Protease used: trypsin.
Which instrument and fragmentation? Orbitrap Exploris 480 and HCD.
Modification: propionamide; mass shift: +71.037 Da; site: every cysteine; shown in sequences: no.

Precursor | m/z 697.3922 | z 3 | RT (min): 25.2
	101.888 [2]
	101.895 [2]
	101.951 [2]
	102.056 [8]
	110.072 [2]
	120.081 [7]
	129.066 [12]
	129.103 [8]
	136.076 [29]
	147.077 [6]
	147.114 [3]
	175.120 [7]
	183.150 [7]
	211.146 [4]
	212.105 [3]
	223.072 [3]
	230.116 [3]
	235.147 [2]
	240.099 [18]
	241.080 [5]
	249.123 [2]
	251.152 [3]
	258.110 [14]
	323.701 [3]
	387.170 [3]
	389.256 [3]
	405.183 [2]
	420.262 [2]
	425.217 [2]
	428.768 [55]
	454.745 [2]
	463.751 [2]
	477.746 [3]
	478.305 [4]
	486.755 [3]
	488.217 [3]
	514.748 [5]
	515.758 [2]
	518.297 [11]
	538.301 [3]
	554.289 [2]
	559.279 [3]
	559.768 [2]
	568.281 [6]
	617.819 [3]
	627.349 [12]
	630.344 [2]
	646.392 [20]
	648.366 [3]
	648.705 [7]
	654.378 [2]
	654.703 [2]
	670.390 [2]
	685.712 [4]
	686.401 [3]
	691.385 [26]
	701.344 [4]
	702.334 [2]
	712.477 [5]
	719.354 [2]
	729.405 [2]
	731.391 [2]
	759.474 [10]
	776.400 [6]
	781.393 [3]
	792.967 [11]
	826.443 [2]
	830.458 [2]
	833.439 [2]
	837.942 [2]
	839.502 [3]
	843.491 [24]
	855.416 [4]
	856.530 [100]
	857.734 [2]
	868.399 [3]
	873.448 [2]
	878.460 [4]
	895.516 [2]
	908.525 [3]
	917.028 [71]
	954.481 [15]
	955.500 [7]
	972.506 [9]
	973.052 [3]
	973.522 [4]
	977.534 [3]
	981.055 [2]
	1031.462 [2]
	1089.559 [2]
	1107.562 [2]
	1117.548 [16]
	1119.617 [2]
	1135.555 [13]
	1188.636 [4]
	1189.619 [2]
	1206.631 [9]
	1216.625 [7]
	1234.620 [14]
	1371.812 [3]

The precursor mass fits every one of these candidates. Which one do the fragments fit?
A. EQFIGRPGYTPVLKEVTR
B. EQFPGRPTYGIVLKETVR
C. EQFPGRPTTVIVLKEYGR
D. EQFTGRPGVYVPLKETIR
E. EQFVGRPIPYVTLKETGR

EQFTGRPGVYVPLKETIR, choice D.

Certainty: 90%
Annotation: 175.120 [y1], 389.256 [y3], 518.297 [y4], 646.392 [y5], 323.701 [y5²⁺], 759.474 [y6], 856.530 [y7], 428.768 [y7²⁺], 478.305 [y8²⁺], 1371.812 [y12], 686.401 [y12²⁺], 792.967 [y14²⁺], 843.491 [y15²⁺], 917.028 [y16²⁺], 981.055 [y17²⁺], 654.378 [y17³⁺], 258.110 [b2], 405.183 [b3], 719.354 [b6], 972.506 [b9], 486.755 [b9²⁺], 1135.555 [b10], 568.281 [b10²⁺], 1234.620 [b11], 617.819 [b11²⁺], 839.502 [y7-NH3], 420.262 [y7-NH3²⁺], 908.525 [y16-NH3²⁺], 240.099 [b2-H2O], 241.080 [b2-NH3], 387.170 [b3-H2O], 488.217 [b4-H2O], 701.344 [b6-H2O], 702.334 [b6-NH3], 855.416 [b8-H2O], 954.481 [b9-H2O], 477.746 [b9-H2O²⁺], 1117.548 [b10-H2O], 559.279 [b10-H2O²⁺], 559.768 [b10-NH3²⁺], 1216.625 [b11-H2O], 102.056 [a1], 230.116 [a2], 1107.562 [a10], 1206.631 [a11], 691.385 [parent-H2O³⁺], 183.150 [internal PL-CO], 211.146 [internal PL], 249.123 [internal FT], 120.081 [imm. F], 136.076 [imm. Y]